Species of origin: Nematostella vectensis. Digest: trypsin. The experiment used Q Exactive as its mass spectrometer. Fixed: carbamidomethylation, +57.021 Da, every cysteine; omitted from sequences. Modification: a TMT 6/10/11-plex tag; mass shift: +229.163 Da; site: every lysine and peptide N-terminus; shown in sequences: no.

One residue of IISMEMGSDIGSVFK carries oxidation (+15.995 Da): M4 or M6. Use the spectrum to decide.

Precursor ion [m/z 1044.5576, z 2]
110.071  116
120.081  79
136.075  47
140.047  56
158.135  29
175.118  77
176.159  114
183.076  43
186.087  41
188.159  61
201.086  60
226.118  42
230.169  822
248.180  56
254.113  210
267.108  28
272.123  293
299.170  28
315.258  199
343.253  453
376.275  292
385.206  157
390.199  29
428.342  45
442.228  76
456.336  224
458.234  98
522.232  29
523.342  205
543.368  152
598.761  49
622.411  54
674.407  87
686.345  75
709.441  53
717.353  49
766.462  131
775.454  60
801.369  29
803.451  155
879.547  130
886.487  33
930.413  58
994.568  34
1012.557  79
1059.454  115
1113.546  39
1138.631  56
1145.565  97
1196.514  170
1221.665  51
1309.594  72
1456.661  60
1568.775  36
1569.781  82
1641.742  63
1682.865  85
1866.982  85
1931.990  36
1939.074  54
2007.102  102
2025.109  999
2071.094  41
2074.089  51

b_4 at 674.407 and b_5 at 803.451 can be matched with the modification on M6, but not with it on M4. The site is M6, that is, IISMEM[Oxidation]GSDIGSVFK.

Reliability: very high, 99%
Assignments:
120.081 Imm-F
230.169 whole tag
315.258 a_1
343.253 b_1
376.275 y_1
428.342 a_2
456.336 b_2
523.342 y_2
543.368 b_3
622.411 y_3
674.407 b_4
709.441 y_4
766.462 y_5
775.454 a_5
803.451 b_5
879.547 y_6
886.487 b_6-CH4SO
994.568 y_7
1012.557 precursor-CH4SO^2
1138.631 y_9
1145.565 b_9-CH4SO
1221.665 y_10-CH4SO
1568.775 y_13-CH4SO